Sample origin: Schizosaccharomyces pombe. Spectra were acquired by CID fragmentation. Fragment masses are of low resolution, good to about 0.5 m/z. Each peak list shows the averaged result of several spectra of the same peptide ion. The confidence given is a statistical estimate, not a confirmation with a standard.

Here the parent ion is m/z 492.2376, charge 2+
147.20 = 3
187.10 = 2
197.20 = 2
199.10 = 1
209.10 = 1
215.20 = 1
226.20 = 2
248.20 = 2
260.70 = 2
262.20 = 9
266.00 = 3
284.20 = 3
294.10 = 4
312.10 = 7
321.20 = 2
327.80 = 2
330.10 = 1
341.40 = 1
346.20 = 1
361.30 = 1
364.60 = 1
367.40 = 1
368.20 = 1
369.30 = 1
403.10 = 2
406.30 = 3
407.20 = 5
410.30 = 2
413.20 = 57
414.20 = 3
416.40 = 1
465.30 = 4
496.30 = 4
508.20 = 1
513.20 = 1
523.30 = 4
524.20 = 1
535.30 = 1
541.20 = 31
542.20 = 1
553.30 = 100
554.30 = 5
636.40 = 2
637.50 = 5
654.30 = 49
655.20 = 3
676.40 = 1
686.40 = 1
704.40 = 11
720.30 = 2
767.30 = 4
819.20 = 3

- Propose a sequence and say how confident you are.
  ESITGAYDK
Match confidence: firm

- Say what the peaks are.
  y5 (553.30) | b4-H2O (413.20) | y6 (654.30) | b7-H2O (704.40) | y2 (262.20) | b3-H2O (312.10) | y3-H2O (407.20) | y5 isotope (554.30) | y7 (767.30) | y4 (496.30) | y6 isotope (655.20) | y1 (147.20) | b4-H2O isotope (414.20)

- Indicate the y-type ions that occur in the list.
  y1, y2, y4, y5, y6 and y7.

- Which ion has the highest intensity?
  m/z 553.30 is y5: the last 5 residues (GAYDK), charge 1+.